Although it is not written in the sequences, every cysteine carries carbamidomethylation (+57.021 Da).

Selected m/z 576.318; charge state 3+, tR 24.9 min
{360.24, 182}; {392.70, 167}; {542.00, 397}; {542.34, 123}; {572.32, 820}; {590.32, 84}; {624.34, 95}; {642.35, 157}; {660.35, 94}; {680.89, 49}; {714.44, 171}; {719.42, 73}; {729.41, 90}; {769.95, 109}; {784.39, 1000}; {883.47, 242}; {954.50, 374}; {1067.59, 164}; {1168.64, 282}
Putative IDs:
- IASSTVTLAVPDPDGKR (prob. 90%)
Modifications: none | Calculated monoisotopic mass: 1725.9261 Da | Share of listed intensity explained: 75% | Order taken from the database: I1-V6, P11-D12, P13-D14, G15-R17
Labelled peaks: y7 = 784.39 | y5 = 572.32 | y9 = 954.50 | y11 = 1168.64 | y8 = 883.47 | y3 = 360.24 | y7++ = 392.70 | y10 = 1067.59 | b7-H2O = 642.35 | b7 = 660.35

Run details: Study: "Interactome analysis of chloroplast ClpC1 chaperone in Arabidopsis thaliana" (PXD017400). Sample species: Arabidopsis thaliana. In vivo substrate trapping of the chloroplast chaperone CLPC1 in Arabidopsis thaliana. Rosette leaf extracts from plants expressing STREPII-tagged CLPC1 wild type or a Walker B trap mutant were affinity purified and analysed by gel-slice LC-MS/MS to find enriched interactors. Experimental condition: material: rosette leaf, StrepTactin affinity eluate. The proteins underwent trypsin digestion. The peptides were measured on Q Exactive.